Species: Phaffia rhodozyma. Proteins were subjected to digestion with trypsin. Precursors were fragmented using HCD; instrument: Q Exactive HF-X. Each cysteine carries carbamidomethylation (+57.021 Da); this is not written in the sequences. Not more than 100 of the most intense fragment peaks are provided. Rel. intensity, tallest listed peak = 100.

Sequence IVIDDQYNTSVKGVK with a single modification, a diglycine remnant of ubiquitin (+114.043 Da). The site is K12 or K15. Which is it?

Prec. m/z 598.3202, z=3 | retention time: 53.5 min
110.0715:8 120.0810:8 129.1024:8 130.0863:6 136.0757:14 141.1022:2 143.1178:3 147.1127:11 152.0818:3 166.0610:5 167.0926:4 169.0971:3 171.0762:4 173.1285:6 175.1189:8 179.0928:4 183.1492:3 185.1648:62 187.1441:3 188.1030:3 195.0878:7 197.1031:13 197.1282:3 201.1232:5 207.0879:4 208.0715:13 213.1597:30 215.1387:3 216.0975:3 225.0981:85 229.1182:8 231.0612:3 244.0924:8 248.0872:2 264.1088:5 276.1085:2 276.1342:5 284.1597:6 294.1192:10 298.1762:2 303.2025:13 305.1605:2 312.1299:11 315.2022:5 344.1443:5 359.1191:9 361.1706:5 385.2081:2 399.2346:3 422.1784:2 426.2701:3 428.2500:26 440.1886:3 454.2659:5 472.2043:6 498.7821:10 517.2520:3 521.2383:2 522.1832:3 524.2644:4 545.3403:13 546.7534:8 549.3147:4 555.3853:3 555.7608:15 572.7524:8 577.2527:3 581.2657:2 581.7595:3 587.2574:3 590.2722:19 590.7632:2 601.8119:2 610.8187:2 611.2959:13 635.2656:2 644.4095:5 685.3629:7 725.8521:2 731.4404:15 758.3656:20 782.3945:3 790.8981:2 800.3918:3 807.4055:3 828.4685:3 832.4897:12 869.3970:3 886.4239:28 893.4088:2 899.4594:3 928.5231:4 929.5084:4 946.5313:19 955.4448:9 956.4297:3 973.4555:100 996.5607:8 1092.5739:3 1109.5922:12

The answer is K12, corresponding to IVIDDQYNTSVK[GG]GVK. Supporting ion data: y1 at 147.1127 and y3 at 303.2025. Fit: K12, not K15.

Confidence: secure, 99%
Interpreted peaks: 185.16 is a2, 213.16 is b2, 946.53 is y8, 731.44 is y6, 136.08 is imm(Y), 303.20 is y3, 545.34 is y4, 1109.59 is y9, 832.49 is y7, 147.11 is y1, 359.12 is int DDQ, 129.10 is y1-H2O, 130.09 is y1-NH3, 472.20 is int IDDQ, 644.41 is y5, 344.14 is int IDD, 929.51 is y8-NH3, 928.52 is y8-H2O, 522.18 is int DDQY, 399.23 is int VK[GG]G, 1092.57 is y9-NH3, 610.82 is y10-NH3 2+, 790.90 is y13 2+
Probable second peptide in the scan: SHSQFSAMFR, charge 2, m/z 599.28; its peaks: 175.12 is y1, 225.10 is b2, 312.13 is b3, 440.19 is b4, 524.26 is y4, 587.26 is b5, 611.30 is y5, 758.37 is y6, 886.42 is y7, 973.46 is y8